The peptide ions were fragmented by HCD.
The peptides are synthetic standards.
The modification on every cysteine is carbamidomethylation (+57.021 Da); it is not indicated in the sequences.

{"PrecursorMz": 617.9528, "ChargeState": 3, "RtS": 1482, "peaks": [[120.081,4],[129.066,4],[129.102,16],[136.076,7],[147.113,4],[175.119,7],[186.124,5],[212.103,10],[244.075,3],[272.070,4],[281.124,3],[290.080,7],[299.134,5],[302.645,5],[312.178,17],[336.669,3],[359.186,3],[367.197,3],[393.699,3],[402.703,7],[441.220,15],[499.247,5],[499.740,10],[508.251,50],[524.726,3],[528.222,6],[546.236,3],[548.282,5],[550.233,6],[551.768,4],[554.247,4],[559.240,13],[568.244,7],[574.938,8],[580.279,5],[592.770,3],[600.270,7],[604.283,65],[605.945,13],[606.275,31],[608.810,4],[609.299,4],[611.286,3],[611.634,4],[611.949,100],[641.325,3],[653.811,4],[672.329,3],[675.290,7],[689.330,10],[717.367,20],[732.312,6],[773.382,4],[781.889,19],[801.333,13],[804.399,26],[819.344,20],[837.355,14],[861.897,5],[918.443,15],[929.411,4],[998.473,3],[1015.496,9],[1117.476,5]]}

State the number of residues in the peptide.
It has 16 residues.

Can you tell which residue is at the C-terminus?
The residue is arginine (R).

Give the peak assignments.
175.119 -> y1 +R; 312.178 -> y2 +H; 441.220 -> y3 +E; 604.283 -> y4 +Y; 302.645 -> y4^2; 717.367 -> y5 +L; 359.186 -> y5^2; 804.399 -> y6 +S; 402.703 -> y6^2; 918.443 -> y7 +N; 1015.496 -> y8 +P; 508.251 -> y8^2; 551.768 -> y9^2 +S; 580.279 -> y10^2 +G; 653.811 -> y11^2 +F; 689.330 -> y12^2 +A; 781.889 -> y14^2 +GK; 861.897 -> y15^2 +C; 574.938 -> y15^3; 290.080 -> b2 +EC; 546.236 -> b5 +GKA; 837.355 -> b8 +FGS; 524.726 -> b10^2 +PN; 568.244 -> b11^2 +S; 393.699 -> y6-H2O^2; 998.473 -> y8-NH3; 499.247 -> y8-H2O^2; 499.740 -> y8-NH3^2; 773.382 -> y14-NH3^2; 272.070 -> b2-H2O; 528.222 -> b5-H2O; 675.290 -> b6-H2O; 732.312 -> b7-H2O; 819.344 -> b8-H2O; 1117.476 -> b11-H2O; 559.240 -> b11-H2O^2; 611.949 -> p-H2O^3; 186.124 -> GK internal; 212.103 -> PN internal; 281.124 -> SPN-H2O internal; 299.134 -> SPN internal; 120.081 -> immonium F; 136.076 -> immonium Y

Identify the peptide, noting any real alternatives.
ECGKAFGSPNSLYEHR, 0.99